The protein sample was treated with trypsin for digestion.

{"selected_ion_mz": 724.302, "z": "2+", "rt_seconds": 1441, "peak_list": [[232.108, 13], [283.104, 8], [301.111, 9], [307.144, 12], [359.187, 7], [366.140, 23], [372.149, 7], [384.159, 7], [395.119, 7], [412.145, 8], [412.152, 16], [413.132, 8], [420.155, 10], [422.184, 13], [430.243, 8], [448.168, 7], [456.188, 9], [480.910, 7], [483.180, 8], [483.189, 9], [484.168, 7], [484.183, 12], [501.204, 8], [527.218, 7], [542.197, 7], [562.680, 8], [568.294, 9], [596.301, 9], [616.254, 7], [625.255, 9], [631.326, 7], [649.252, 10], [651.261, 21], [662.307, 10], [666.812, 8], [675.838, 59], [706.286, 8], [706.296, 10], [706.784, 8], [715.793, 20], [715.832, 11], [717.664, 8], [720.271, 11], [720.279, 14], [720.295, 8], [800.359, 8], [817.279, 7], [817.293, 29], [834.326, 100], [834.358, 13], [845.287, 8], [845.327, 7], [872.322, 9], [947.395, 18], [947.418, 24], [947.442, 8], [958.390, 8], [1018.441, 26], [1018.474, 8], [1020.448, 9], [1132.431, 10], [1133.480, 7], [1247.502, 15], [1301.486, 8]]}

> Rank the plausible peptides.
EANDALNAY[Phospho]VC[Carbamidomethyl]K
Reliability: high
Lower-ranked matches: none found

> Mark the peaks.
307.144 y(2); 649.252 y(4); 720.279 y(5); 834.326 y(6); 947.395 y(7); 1018.441 y(8); 1133.480 y(9); 1247.502 y(10); 1301.486 b(11); 817.293 y(6)-NH3; 501.204 y(8)-NH3++; 651.261 y(11)-NH3++; 412.145 b(4)-H2O; 413.132 b(4)-NH3; 483.180 b(5)-H2O; 484.168 b(5)-NH3; 715.793 p-NH3++; 372.149 internal ANDA